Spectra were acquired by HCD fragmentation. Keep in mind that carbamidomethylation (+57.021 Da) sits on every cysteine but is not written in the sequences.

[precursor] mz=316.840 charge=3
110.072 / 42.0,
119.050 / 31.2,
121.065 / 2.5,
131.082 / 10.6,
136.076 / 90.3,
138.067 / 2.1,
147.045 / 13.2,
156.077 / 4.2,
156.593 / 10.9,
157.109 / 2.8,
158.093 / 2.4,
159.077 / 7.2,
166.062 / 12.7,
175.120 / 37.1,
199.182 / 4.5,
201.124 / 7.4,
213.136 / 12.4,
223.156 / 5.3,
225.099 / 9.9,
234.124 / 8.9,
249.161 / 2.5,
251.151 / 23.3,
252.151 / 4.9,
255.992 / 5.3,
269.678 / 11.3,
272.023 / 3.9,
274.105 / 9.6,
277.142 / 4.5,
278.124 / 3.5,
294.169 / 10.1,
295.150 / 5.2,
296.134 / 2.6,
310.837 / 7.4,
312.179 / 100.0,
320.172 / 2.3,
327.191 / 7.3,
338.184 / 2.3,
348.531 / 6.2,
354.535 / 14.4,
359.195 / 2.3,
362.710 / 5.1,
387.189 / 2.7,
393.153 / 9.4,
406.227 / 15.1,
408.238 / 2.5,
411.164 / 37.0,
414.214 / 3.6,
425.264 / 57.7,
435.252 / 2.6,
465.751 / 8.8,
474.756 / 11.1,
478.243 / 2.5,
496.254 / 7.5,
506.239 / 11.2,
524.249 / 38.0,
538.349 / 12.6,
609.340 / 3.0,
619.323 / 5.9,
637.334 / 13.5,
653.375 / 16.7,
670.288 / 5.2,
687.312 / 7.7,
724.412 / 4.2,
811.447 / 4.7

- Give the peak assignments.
  H immonium at 110.072, internal SA-CO at 131.082, y_2++ at 156.593, y_1-H2O at 157.109, y_1-NH3 at 158.093, internal SA at 159.077, y_1 at 175.120, y_3++ at 213.136, internal IH-CO at 223.156, b_2 at 225.099, internal IH at 251.151, y_4++ at 269.678, internal SAD at 274.105, b_3-H2O at 278.124, y_2-H2O at 294.169, y_2-NH3 at 295.150, b_3 at 296.134, precursor-H2O+++ at 310.837, y_2 at 312.179, y_5++ at 327.191, y_6++ at 362.710, internal SADI at 387.189, b_4-H2O at 393.153, y_7++ at 406.227, y_3-NH3 at 408.238, b_4 at 411.164, y_3 at 425.264, precursor++ at 474.756, a_5 at 496.254, b_5-H2O at 506.239, b_5 at 524.249, y_4 at 538.349, a_6 at 609.340, b_6-H2O at 619.323, b_6 at 637.334, y_5 at 653.375, y_6 at 724.412, y_7 at 811.447

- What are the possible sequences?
  HSADIIHR (confident, 99%)

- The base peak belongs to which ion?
  Ion: y_2. m/z: 312.179. Corresponds to the last 2 residues (HR), charge 1+.

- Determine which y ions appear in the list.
  y1, y2, y3, y4, y5, y6 and y7.

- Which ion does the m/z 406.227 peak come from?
  Identity of m/z 406.227: y_7++ - the last 7 residues (SADIIHR), charge 2+.

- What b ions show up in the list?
  b2, b3, b4, b5 and b6.